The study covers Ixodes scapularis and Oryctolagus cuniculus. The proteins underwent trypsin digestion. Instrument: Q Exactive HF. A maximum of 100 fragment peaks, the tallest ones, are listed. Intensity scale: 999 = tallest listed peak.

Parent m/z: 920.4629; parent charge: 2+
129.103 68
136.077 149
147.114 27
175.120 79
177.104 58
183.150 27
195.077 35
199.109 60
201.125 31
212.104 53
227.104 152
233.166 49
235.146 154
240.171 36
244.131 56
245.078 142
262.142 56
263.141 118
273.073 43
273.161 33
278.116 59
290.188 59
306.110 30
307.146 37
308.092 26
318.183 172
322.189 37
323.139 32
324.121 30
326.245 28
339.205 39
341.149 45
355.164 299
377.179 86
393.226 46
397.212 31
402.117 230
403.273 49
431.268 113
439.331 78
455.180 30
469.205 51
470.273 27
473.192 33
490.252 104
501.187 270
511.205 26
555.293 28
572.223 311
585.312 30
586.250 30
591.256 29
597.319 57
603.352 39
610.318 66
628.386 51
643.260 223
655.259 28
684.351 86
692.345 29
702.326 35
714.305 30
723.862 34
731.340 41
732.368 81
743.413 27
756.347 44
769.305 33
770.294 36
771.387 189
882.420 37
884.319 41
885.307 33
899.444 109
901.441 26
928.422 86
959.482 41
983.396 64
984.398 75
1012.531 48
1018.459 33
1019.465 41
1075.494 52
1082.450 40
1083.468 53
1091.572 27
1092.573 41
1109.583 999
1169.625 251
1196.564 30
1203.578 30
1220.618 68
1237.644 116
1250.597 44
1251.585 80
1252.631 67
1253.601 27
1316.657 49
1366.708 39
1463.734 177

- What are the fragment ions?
  136.077: imm Y, 175.120: y1, 235.146: a2, 263.141: b2, 322.189: y2, 323.139: int. NPE-H2O, 339.205: int. QPL, 341.149: int. NPE, 355.164: int. PEQ, 377.179: b3, 393.226: y3, 469.205: int. NPEQ, 555.293: y10^2+, 586.250: b5-NH3, 597.319: y5, 610.318: y11-H2O^2+, 684.351: y6, 714.305: b6-NH3, 723.862: y13-NH3^2+, 731.340: b6, 732.368: y13^2+, 771.387: y7, 882.420: y8-NH3, 899.444: y8, 1012.531: y9, 1091.572: y10-H2O, 1109.583: y10, 1220.618: y11-NH3, 1237.644: y11, 1463.734: y13

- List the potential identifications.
  VYNPEQPLQSSGFAFR (0.99)

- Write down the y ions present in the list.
  y1, y2, y3, y5, y6, y7, y8, y9, y10, y11 and y13.

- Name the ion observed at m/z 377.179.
  Peak m/z 377.179 -> b3: the first 3 residues (VYN), charge 1+.

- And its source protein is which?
  Putative vitellogenin-2 (A0A4D5RGL4, Ixodes scapularis), residues 34 to 49; it is shared, with other genes numbering 2.

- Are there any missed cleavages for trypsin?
  Zero missed sites.